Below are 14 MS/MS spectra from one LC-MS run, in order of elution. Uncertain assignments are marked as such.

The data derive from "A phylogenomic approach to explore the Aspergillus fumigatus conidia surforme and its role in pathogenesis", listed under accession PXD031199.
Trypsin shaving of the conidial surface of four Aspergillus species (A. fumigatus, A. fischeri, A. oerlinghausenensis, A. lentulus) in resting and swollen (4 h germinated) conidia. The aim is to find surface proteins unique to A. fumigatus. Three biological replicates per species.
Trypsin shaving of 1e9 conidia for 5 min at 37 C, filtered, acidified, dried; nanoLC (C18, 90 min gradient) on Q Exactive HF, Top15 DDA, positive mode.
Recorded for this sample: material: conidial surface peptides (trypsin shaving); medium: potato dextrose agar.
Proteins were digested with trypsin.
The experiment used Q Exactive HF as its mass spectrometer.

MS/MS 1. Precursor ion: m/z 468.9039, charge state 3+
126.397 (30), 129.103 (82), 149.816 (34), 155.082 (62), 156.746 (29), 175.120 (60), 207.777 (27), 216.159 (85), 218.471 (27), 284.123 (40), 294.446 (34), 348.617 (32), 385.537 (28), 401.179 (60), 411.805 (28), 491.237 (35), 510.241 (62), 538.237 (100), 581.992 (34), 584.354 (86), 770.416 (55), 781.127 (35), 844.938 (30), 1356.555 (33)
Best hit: RDEHPGEPNVVR
ID confidence: fairly confident, 90%
Other contenders: n/a
Precursor mass error: -0.5 ppm
Matched intensity: 41%
Bond coverage: 5 of 11
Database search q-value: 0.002
Specificity: one end was not made by the enzyme
Ion assignments:
175.120	y1
284.123	int PGE
401.179	b3
510.241	a4
538.237	b4
584.354	y5
770.416	y7

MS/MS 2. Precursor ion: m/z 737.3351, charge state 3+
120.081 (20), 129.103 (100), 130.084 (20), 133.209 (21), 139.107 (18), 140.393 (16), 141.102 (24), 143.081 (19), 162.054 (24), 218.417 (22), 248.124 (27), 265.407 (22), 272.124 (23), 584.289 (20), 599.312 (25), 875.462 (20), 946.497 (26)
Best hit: KGEDGWSSDEGDAAAEVTASAR isolated at M+1
ID confidence: tentative, 60%
Other contenders: none of these - tentative, 40%
Ion assignments:
875.462	y9
946.497	y10

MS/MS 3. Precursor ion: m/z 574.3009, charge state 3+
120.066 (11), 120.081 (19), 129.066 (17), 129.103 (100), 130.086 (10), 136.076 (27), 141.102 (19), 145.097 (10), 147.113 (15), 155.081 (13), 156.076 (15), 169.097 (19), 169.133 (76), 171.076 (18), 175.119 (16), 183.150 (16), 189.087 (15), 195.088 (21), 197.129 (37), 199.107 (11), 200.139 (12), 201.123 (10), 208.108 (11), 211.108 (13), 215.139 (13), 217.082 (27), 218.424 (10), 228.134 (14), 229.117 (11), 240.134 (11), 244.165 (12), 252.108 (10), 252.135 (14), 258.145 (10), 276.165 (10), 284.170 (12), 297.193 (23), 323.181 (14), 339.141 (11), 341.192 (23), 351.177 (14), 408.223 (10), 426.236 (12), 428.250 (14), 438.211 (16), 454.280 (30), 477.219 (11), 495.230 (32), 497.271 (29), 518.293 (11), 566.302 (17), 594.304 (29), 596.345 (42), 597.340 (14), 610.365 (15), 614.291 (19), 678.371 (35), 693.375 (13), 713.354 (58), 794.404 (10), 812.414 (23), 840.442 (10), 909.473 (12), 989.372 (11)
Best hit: TDPAKEAVPVVGGHSGVT
ID confidence: leaning, 65%
Other contenders: none of these - doubtful, 35%
Ion assignments:
120.066	y1
189.087	a2
201.123	y2-H2O
217.082	b2
258.145	y3-H2O
614.291	y7
713.354	b7
794.404	b8-H2O
812.414	b8
909.473	b9

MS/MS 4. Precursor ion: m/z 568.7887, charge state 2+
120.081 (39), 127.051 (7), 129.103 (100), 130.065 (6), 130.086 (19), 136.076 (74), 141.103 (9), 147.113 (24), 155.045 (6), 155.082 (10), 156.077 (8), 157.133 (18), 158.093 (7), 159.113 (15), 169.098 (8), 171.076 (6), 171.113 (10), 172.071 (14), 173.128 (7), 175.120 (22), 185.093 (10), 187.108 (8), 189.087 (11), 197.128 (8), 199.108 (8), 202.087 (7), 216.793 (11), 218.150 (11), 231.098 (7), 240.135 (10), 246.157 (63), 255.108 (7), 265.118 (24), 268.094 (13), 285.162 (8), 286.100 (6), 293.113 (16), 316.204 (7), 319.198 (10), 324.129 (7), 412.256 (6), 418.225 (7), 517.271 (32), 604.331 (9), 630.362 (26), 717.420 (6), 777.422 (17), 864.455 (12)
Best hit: GNTSFIVGDAR
ID confidence: confident, 99%
Other contenders: n/a
Precursor mass error: +0.6 ppm
Matched intensity: 31%
Bond coverage: 7 of 10
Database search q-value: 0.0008
Specificity: one end was not made by the enzyme
Ion assignments:
120.081	imm(F)
155.045	b2-NH3
158.093	y1-NH3
172.071	b2
175.120	y1
246.157	y2
255.108	b3-H2O
517.271	y5
630.362	y6
777.422	y7
864.455	y8

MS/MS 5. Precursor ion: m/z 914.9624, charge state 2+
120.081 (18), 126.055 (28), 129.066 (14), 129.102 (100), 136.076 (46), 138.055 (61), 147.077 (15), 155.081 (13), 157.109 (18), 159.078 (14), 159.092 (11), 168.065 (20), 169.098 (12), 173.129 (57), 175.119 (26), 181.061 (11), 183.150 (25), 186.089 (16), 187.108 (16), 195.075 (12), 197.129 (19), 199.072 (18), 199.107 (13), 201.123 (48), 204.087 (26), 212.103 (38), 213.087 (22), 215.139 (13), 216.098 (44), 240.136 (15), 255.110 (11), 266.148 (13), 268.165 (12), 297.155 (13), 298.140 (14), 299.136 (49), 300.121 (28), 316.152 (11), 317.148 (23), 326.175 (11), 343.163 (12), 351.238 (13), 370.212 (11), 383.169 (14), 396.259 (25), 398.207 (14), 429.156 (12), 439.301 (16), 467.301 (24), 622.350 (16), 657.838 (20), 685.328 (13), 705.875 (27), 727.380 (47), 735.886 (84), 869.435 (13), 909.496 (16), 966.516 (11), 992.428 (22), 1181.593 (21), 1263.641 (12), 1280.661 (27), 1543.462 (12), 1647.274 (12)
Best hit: KGPIAWQQGNTVSQTVD
ID confidence: leaning, 75%
Other contenders: none of these - doubtful, 25%
Ion assignments:
159.092	imm(W)
169.098	b2-NH3
266.148	b3-NH3
316.152	y3-H2O
396.259	b4
439.301	a5
467.301	b5
909.496	b8
966.516	b9
1181.593	b11
1263.641	b12-NH3
1280.661	b12

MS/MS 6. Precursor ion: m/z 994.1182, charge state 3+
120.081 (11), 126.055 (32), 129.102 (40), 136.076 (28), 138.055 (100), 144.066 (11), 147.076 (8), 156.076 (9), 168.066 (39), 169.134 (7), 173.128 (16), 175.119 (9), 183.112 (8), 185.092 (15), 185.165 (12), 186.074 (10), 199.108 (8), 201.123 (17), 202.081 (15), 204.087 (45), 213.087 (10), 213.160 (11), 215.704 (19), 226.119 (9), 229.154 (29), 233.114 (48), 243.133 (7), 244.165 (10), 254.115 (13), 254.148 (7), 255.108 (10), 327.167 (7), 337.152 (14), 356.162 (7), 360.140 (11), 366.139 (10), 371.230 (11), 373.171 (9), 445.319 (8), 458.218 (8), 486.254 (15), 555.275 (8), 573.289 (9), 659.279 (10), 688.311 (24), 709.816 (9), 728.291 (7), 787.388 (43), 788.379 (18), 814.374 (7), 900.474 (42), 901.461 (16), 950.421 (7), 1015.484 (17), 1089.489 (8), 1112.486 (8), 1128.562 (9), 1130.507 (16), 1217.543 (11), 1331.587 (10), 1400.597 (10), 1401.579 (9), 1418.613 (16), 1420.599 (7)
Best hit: KLEDSDVIDDSNSPSSTVTEENNASIVD
ID confidence: fairly confident, 90%
Other contenders: n/a
Precursor mass error: +0.4 ppm
Matched intensity: 31%
Bond coverage: 12 of 27
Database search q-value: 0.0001
Specificity: one end was not made by the enzyme
Ion assignments:
233.114	y2
360.140	int TEE
371.230	b3
373.171	int PSST
486.254	b4
555.275	b5-H2O
573.289	b5
688.311	b6
709.816	b13^2+
787.388	b7
900.474	b8
1015.484	b9
1130.507	b10
1217.543	b11
1331.587	b12
1400.597	b13-H2O
1401.579	b13-NH3
1418.613	b13

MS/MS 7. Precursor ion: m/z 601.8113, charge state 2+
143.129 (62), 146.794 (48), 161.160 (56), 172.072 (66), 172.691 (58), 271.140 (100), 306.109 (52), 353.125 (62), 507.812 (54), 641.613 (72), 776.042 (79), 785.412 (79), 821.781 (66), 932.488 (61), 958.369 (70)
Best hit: NGVFPSPLTDR
ID confidence: fairly confident, 85%
Other contenders: none of these - doubtful, 15%
Precursor mass error: -0.9 ppm
Matched intensity: 31%
Bond coverage: 3 of 10
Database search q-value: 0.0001
Specificity: one end was not made by the enzyme
Ion assignments:
172.072	b2
271.140	b3
785.412	y7
932.488	y8

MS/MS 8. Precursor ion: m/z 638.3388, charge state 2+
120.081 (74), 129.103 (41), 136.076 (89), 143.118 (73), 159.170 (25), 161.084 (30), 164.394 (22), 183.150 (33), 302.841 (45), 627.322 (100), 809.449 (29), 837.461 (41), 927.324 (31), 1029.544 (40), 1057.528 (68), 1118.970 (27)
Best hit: RENINPLYGIS
ID confidence: leaning, 70%
Other contenders: none of these - doubtful, 30%
Ion assignments:
136.076	imm(Y)
627.322	b5
837.461	b7
1029.544	a9
1057.528	b9

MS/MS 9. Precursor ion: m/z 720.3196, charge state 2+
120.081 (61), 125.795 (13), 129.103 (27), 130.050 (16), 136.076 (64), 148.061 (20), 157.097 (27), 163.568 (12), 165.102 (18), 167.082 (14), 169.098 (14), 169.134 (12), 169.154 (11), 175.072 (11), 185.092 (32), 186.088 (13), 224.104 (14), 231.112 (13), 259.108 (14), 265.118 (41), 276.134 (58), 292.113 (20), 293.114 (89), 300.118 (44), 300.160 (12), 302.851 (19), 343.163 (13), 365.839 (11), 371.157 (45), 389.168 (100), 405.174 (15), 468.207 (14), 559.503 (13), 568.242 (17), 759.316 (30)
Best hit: YEFQIPSDAPSGE
ID confidence: confident, 99%
Other contenders: n/a
Precursor mass error: -0.4 ppm
Matched intensity: 74%
Bond coverage: 6 of 12
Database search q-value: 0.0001
Specificity: one end was not made by the enzyme
Ion assignments:
120.081	imm(F)
130.050	y1-H2O
136.076	imm(Y)
148.061	y1
157.097	int PS-CO
167.082	int PS-H2O
169.098	int AP
185.092	int PS
265.118	a2
276.134	int FQ
292.113	y3
293.114	b2
300.118	int PSD
371.157	y4-H2O
389.168	y4
468.207	int PSDAP
568.242	b4
759.316	y8

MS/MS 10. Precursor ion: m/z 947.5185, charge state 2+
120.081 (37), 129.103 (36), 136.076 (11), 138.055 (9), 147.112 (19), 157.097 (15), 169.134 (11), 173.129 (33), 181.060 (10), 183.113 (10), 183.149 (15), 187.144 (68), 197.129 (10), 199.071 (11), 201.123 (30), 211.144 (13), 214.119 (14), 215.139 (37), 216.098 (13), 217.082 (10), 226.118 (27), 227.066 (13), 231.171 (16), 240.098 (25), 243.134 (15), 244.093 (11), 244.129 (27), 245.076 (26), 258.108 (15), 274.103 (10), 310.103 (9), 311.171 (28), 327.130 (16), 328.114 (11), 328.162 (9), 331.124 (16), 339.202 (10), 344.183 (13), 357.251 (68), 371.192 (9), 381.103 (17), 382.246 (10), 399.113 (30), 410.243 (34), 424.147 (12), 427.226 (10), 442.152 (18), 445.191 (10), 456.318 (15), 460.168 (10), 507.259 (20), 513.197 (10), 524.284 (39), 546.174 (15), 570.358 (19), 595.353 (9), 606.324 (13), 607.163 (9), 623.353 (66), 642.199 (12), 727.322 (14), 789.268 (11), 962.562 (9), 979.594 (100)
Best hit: GVSLEDTNVPVNVNVPIK
ID confidence: fairly confident, 90%
Other contenders: n/a
Precursor mass error: +0.9 ppm
Matched intensity: 43%
Bond coverage: 7 of 17
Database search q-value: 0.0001
Specificity: one end was not made by the enzyme
Ion assignments:
129.103	a2
147.112	y1
157.097	b2
226.118	b3-H2O
244.129	b3
311.171	int NVP
328.162	int NVN
331.124	int DTN
339.202	b4-H2O
357.251	y3
410.243	int NVPV
445.191	int SLED
456.318	y4
460.168	int EDTN
524.284	int PVNVN
570.358	y5
623.353	int PVNVNV
962.562	y9-NH3
979.594	y9

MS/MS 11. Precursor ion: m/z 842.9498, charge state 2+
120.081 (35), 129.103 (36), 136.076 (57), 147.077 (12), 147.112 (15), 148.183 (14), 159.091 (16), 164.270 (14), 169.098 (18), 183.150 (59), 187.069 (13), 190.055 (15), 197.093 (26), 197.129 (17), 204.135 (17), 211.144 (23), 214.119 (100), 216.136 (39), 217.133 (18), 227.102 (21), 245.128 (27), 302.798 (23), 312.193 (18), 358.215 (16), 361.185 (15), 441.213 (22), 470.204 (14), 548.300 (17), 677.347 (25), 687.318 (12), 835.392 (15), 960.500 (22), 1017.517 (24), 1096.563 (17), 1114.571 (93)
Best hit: VNFPLPGPSVEGSLSGK
ID confidence: confident, 99%
Other contenders: n/a
Precursor mass error: +1.1 ppm
Matched intensity: 65%
Bond coverage: 9 of 16
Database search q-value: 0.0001
Specificity: one end was not made by the enzyme
Ion assignments:
120.081	imm(F)
129.103	y1-H2O
147.112	y1
183.150	int PL-CO
187.069	int EG
197.093	b2-NH3
204.135	y2
211.144	int PL
214.119	b2
217.133	int FP-CO
245.128	int FP
361.185	b3
441.213	b4-NH3
548.300	y6
677.347	y7
960.500	y10
1017.517	y11
1096.563	y12-H2O
1114.571	y12

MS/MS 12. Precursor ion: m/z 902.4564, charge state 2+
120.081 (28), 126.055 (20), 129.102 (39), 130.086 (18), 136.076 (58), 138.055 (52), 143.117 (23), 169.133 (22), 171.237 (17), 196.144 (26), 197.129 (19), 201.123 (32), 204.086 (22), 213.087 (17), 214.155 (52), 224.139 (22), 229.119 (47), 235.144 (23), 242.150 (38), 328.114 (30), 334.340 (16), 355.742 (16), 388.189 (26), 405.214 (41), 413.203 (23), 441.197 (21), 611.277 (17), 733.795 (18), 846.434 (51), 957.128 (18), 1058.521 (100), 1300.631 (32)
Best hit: QLYVELPDSLGETPSR
ID confidence: leaning, 75%
Other contenders: none of these - doubtful, 25%
Ion assignments:
136.076	imm(Y)
201.123	int SL
213.087	int PD
214.155	a2
224.139	b2-H2O
229.119	int VE
242.150	b2
388.189	b3-NH3
405.214	b3
413.203	int LPDS
846.434	y8
1058.521	y10
1300.631	y12

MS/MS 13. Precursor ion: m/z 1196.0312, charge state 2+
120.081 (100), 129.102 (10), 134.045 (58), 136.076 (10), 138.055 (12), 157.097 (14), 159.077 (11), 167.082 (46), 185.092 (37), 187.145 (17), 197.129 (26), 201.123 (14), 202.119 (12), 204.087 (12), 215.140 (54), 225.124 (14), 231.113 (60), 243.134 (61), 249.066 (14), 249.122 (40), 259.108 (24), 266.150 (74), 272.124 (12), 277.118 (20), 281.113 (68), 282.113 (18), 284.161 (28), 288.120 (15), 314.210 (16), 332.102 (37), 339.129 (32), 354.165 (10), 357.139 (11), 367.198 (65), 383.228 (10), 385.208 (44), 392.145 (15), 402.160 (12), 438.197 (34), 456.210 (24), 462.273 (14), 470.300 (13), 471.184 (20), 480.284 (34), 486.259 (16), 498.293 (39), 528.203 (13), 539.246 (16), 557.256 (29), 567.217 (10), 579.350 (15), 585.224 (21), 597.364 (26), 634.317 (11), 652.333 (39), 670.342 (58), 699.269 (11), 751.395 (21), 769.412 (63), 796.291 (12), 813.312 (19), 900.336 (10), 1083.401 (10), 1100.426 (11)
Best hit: GDPSVTLVGGPSGNDGGNSAEIEFD
ID confidence: fairly confident, 90%
Other contenders: n/a
Precursor mass error: -1.3 ppm
Matched intensity: 50%
Bond coverage: 7 of 24
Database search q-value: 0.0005
Specificity: one end was not made by the enzyme
Ion assignments:
120.081	imm(F)
134.045	y1
266.150	int PSV-H2O
281.113	y2
284.161	int PSV
288.120	int SAE
314.210	int VTL
339.129	b4-H2O
357.139	b4
385.208	int PSVT
392.145	y3-H2O
402.160	int NSAE
438.197	b5-H2O
456.210	b5
471.184	int PSGND
498.293	int PSVTL
528.203	int PSGNDG
539.246	b6-H2O
557.256	b6
597.364	int PSVTLV
652.333	b7-H2O
670.342	b7
751.395	b8-H2O
769.412	b8

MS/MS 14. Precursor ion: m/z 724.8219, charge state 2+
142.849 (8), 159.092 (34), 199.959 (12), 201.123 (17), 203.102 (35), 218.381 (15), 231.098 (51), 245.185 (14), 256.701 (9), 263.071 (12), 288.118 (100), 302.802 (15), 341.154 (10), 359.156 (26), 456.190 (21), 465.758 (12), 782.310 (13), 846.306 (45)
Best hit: TEGAPGWDM(ox)QDLL
ID confidence: leaning, 75%
Other contenders: none of these - doubtful, 25%
Ion assignments:
159.092	imm(W)
203.102	a2
231.098	b2
245.185	y2
263.071	int DM(ox)
288.118	b3
359.156	b4
456.190	int PGWD